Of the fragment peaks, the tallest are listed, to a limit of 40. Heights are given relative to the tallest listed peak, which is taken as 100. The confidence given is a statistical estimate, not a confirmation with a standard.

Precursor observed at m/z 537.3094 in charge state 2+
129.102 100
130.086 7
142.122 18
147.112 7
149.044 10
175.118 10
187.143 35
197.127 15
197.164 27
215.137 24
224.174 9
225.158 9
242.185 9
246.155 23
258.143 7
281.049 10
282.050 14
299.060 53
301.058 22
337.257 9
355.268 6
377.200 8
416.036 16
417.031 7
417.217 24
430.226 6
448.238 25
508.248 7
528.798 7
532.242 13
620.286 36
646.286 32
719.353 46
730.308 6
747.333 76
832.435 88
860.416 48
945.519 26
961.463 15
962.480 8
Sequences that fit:
1) KIIVGDATEK | confident, 99%
Modified residues: none
Mass error: -8.0 ppm
Protein match: Splicing factor 45 (RBM17, Q96I25)
Position in protein: 276-285
Taxon: Homo sapiens
Neutral mass: 1072.604 Da
Order taken from the database: G5-D6, T8-E9
Ion assignments: 129.102 y1-H2O; 130.086 y1-NH3; 147.112 y1; 224.174 b2-H2O; 225.158 b2-NH3; 242.185 b2; 258.143 y2-H2O; 337.257 b3-H2O; 355.268 b3; 377.200 y3; 430.226 y4-H2O; 448.238 y4; 528.798 precursor-NH3^2; 620.286 y6; 719.353 y7; 832.435 y8; 945.519 y9

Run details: The sample originates from Homo sapiens. Tandem mass spectra were obtained by HCD.